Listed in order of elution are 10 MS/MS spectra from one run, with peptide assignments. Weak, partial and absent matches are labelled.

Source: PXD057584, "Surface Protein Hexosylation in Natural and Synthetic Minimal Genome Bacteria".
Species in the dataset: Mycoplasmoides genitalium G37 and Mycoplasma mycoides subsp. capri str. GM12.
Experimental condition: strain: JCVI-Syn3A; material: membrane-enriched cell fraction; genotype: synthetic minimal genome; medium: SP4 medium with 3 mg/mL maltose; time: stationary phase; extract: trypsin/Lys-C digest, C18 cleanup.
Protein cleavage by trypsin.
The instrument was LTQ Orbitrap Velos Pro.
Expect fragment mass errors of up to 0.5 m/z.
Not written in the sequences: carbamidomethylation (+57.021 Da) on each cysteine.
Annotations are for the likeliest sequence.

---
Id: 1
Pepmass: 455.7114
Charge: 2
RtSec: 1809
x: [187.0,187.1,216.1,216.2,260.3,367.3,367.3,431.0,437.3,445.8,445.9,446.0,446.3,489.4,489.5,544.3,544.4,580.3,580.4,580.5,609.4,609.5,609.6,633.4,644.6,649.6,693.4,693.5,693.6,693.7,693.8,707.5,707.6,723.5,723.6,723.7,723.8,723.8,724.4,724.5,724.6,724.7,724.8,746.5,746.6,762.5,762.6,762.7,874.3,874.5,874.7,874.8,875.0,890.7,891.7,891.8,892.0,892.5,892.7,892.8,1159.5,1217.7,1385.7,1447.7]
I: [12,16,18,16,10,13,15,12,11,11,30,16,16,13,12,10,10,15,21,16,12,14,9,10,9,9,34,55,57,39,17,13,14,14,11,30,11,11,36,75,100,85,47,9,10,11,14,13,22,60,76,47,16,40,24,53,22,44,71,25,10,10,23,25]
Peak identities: 367.3 (y3), 609.5 (y5), 724.6 (y6), 187.1 (b2), 544.3 (b5), 707.5 (b6), 746.6 (b7-H2O)
Likeliest peptide: GEDELYGK
Confidence: 90%
Mass error: +0.3 ppm | Bonds covered: 4 of 7 | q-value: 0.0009 | Protein: Thioredoxin reductase (trxB, A0AAE2EJ00) | Neutral mass: 909.408 Da

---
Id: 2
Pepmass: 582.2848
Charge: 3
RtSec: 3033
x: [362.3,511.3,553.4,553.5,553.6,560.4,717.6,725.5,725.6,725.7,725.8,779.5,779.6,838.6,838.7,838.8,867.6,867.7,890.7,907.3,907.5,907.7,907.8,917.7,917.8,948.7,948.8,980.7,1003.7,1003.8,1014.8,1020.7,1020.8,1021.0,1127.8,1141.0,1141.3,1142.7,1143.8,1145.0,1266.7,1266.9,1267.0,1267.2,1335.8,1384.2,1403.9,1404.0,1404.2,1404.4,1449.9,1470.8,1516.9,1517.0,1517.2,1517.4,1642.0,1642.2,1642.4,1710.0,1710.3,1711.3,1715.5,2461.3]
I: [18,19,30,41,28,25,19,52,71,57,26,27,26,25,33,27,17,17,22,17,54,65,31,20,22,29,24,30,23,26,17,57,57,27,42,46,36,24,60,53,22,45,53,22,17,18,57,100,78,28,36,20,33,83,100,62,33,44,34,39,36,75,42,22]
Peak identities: 362.3 (y4), 725.6 (y7), 838.7 (y8), 1267.0 (y11), 1404.0 (y12), 1517.2 (y13), 779.5 (b6), 907.7 (b7), 1020.7 (b8), 560.4 (y6-H2O), 948.7 (y9-H2O), 890.7 (b7-NH3), 1003.7 (b8-NH3)
Likeliest peptide: NNIHYHQLFSEGGTK
Confidence: 90%
Mass error: -0.2 ppm | Bonds covered: 7 of 14 | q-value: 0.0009 | Protein: DNA gyrase subunit B (gyrB, A0AAE2EI89) | Neutral mass: 1743.833 Da

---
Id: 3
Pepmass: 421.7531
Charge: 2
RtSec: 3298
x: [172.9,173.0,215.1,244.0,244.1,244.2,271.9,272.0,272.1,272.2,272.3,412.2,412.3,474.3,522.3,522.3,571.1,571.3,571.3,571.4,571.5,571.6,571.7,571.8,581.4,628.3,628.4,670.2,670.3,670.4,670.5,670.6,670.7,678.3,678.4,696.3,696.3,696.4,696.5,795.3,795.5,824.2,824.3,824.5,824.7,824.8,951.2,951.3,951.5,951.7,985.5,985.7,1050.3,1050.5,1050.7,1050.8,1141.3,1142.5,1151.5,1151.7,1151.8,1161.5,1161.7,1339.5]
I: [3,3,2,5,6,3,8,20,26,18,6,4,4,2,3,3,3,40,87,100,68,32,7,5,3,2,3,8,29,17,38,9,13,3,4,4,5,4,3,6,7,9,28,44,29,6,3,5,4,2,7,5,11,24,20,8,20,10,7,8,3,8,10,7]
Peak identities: 474.3 (y4), 571.4 (y5), 670.5 (y6), 173.0 (b2), 272.1 (b3), 696.3 (b7), 678.4 (b7-H2O), 244.1 (a3)
Likeliest peptide: GDVPTLLK
Confidence: 90%
Mass error: +0.9 ppm | Bonds covered: 4 of 7 | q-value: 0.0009 | Protein: IstB-like ATP binding family protein (TS59_0675, A0AAE2JTN0) | Neutral mass: 841.492 Da

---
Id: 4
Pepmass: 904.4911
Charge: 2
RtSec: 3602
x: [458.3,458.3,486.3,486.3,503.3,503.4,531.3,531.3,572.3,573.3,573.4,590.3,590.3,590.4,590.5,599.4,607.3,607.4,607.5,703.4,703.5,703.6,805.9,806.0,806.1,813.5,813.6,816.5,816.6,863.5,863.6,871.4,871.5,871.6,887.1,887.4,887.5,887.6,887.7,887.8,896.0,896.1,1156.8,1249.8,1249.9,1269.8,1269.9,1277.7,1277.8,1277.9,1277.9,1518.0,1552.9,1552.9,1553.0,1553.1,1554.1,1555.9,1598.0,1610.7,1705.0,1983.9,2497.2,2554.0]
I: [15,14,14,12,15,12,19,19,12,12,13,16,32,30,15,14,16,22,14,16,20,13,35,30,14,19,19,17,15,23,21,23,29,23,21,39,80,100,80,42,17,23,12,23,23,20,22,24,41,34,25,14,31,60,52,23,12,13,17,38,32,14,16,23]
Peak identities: 531.3 (y5), 816.5 (y8), 887.6 (y9), 1156.8 (y12), 1269.9 (y13), 1552.9 (y16), 1277.8 (b13), 1249.8 (a13)
Likeliest peptide: VRPGEIVAVAGVEGNGQR
Confidence: 90%
Mass error: -1.3 ppm | Bonds covered: 6 of 17 | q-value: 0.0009 | Protein: ABC transporter family protein (TS59_0010, A0AAE2JT38) | Neutral mass: 1806.968 Da

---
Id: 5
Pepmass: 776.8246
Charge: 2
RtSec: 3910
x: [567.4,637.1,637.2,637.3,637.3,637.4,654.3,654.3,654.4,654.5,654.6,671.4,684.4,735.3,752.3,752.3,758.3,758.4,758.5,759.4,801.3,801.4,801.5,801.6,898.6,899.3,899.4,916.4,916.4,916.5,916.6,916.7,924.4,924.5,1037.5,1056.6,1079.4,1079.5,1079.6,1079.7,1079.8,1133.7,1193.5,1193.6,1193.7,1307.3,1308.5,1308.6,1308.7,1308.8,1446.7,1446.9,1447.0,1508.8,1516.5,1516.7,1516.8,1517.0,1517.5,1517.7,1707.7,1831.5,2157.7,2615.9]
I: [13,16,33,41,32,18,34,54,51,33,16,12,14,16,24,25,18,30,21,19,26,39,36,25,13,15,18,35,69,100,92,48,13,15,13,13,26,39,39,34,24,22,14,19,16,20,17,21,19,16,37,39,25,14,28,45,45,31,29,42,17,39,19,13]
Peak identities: 567.4 (y5), 654.3 (y6), 801.4 (y7), 916.5 (y8), 1079.5 (y9), 1193.6 (y10), 1308.6 (y11), 637.3 (b5), 752.3 (b6), 899.4 (b7), 898.6 (y8-H2O), 735.3 (b6-NH3)
Likeliest peptide: DEDNYDFSYSGLK
Confidence: 99%
Mass error: -1.2 ppm | Bonds covered: 7 of 12 | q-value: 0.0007 | Protein: tRNA N6-adenosine threonylcarbamoyltransferase (tsaD, A0AAE2EIN6) | Neutral mass: 1551.635 Da

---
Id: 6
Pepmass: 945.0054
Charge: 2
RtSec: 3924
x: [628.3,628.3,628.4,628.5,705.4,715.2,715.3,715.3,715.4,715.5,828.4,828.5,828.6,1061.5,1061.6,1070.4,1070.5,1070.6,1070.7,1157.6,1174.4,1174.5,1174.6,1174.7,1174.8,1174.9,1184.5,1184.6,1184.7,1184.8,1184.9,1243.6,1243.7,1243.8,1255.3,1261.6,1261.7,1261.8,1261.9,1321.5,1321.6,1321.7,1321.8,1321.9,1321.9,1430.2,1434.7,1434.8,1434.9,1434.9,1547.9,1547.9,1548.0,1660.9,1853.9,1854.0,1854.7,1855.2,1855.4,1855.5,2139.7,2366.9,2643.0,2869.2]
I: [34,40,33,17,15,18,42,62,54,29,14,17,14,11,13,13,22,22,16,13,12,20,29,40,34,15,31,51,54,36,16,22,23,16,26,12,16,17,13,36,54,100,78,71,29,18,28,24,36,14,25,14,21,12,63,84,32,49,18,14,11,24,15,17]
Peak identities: 628.3 (y5), 715.3 (y6), 828.5 (y7), 1070.5 (y9), 1184.7 (y10), 1321.7 (y11), 1434.9 (y12), 1547.9 (y13), 1660.9 (y14), 705.4 (b6), 1061.6 (b9), 1174.7 (b10), 1261.8 (b11), 1157.6 (b10-NH3), 1243.7 (b11-H2O)
Likeliest peptide: NNILLHNNQISPENIR
Confidence: 99%
Mass error: +2.5 ppm | Bonds covered: 9 of 15 | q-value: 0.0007 | Protein: Export membrane family protein (TS59_0520, A0AAE2EIW3) | Neutral mass: 1887.996 Da

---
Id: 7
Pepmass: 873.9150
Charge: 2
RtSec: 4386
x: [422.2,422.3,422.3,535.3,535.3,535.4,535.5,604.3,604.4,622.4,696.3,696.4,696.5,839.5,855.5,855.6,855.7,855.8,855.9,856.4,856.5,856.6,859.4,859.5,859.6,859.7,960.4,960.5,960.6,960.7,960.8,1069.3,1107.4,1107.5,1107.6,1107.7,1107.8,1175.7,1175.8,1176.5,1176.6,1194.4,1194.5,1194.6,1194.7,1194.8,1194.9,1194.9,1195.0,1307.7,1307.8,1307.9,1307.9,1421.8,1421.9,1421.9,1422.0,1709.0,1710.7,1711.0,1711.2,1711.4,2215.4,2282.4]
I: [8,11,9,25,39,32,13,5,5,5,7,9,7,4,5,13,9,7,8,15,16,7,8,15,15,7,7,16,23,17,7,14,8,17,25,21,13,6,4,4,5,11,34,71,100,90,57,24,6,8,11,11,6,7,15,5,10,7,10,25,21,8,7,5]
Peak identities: 696.4 (y5), 859.6 (y6), 960.6 (y7), 1107.6 (y8), 1194.7 (y9), 1307.8 (y10), 1421.9 (y11), 535.3 (b5-H2O), 622.4 (b6-H2O), 422.3 (b4-H2O or y3-NH3)
Likeliest peptide: EPVNISFTYEQEYK
Confidence: 90%
Mass error: +0.4 ppm | Bonds covered: 7 of 13 | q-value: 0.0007 | Protein: Chromosomal replication initiator protein DnaA (dnaA, Q6MUM7) | Neutral mass: 1745.815 Da

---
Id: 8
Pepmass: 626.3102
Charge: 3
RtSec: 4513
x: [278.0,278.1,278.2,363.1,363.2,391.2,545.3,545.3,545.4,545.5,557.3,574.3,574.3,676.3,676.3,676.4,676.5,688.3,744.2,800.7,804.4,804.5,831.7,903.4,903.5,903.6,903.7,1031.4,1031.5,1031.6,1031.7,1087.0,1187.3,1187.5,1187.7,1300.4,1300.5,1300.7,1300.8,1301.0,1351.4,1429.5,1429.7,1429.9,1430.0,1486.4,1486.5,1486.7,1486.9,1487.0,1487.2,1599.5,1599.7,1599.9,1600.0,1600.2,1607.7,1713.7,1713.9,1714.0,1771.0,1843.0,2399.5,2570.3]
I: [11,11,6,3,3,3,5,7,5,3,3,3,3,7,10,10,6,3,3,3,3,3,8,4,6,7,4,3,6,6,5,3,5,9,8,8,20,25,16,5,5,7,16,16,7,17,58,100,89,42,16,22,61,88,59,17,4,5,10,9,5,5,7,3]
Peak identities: 1187.5 (y10), 1300.7 (y11), 1429.9 (y12), 1486.7 (y13), 744.2 (y13^2), 1599.9 (y14), 800.7 (y14^2), 1713.9 (y15), 278.0 (b2), 391.2 (b3), 688.3 (b12^2), 903.5 (b8-NH3), 363.2 (a3)
Likeliest peptide: YNIGEIDDIDNLGNRR
Confidence: 90%
Mass error: +0.7 ppm | Bonds covered: 7 of 15 | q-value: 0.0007 | Protein: DNA-directed RNA polymerase subunit beta (rpoB, Q6MRX6) | Neutral mass: 1875.909 Da

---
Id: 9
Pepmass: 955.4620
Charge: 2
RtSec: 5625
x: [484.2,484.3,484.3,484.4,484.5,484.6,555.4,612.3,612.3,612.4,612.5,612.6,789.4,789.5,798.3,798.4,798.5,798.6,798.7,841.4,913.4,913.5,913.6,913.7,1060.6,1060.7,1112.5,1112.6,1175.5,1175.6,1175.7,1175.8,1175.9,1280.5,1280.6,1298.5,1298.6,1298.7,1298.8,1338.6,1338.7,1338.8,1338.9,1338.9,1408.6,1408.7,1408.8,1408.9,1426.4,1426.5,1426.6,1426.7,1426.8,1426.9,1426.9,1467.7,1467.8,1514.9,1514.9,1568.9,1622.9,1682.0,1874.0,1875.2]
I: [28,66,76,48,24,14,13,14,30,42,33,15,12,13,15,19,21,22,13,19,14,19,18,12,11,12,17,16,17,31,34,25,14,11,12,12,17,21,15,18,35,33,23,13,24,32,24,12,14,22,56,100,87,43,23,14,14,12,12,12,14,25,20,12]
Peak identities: 484.3 (y4), 555.4 (y5), 612.4 (y6), 798.6 (y8), 913.5 (y9), 1060.7 (y10), 1175.7 (y11), 1338.7 (y12), 1467.7 (y13), 1568.9 (y14), 1682.0 (y15), 841.4 (y15^2), 1112.5 (b9), 1298.7 (b11), 1426.7 (b13), 1622.9 (b15), 1280.6 (b11-H2O), 1408.7 (b13-H2O)
Likeliest peptide: DLLTEYDFDGEGAPVIR
Confidence: 99%
Mass error: -0.6 ppm | Bonds covered: 12 of 16 | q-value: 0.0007 | Protein: Elongation factor Tu (tuf, Q6MU81) | Neutral mass: 1908.909 Da

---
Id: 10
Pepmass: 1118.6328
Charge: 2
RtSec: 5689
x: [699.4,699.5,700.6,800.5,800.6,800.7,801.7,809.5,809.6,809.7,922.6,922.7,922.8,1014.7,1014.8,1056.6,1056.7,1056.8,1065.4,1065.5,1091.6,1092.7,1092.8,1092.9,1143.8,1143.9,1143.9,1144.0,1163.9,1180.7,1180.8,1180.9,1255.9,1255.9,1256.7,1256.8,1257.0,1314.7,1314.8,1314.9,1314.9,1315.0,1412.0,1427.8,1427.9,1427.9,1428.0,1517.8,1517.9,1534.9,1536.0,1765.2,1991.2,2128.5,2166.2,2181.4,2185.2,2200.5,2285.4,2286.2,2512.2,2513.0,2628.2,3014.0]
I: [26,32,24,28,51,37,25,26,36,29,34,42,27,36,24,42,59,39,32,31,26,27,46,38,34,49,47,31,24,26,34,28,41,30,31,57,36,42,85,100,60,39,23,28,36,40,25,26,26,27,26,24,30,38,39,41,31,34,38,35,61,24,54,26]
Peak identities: 1056.7 (y9), 1143.9 (y10), 1314.9 (y12), 1427.9 (y13), 809.6 (b9), 922.7 (b10), 1180.8 (b13), 1991.2 (b20), 1163.9 (b13-NH3)
Likeliest peptide: IVIAIGGNALGNSPTEQLEIVK
Confidence: 60%
Other candidates: other - 40%
Neutral mass: 2235.251 Da